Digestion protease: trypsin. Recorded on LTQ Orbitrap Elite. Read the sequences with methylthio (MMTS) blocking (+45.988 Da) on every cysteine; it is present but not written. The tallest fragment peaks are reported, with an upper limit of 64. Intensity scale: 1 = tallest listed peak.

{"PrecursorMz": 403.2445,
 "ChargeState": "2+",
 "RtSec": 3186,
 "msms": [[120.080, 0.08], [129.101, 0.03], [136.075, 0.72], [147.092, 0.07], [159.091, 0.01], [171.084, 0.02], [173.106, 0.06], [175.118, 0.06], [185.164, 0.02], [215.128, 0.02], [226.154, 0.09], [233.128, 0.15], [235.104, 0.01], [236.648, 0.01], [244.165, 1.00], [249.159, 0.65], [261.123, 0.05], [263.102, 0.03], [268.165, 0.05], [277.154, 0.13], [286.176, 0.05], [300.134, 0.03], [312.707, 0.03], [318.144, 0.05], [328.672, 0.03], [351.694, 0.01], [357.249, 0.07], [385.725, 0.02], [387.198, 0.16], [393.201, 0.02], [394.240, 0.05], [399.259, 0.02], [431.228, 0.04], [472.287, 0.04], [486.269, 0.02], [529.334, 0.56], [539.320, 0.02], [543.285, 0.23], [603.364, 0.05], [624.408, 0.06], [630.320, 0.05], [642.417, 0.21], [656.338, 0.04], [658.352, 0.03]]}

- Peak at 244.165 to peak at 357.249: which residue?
  The residue mass of leucine or isoleucine (L/I) is 113.084, which matches the gap of 113.084.

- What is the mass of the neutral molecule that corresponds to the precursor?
  804.474 Da, obtained as 2 × (m/z − 1.00728).

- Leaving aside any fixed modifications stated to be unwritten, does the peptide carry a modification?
  Modifications to report: none.

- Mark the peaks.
    244.165 y2 +PK
  357.249 y3 +I
  529.334 y5 +TA
  642.417 y6 +L
  277.154 b2 +YL
  129.101 y1-H2O
  226.154 y2-H2O
  624.408 y6-H2O
  312.707 y6-H2O++
  431.228 b4-H2O
  249.159 a2
  394.240 prec-H2O++
  268.165 internal LTA-H2O
  286.176 internal LTA
  399.259 internal LTAI
  136.075 immonium Y

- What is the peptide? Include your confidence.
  {"YLTAIPK": "fairly high, 85%"}
Likely co-fragmented peptide: YPGVPDR/2 at m/z 402.21, with y1 175.118, b2 261.123, b3 318.144, y3 387.198, y4 486.269, y5 543.285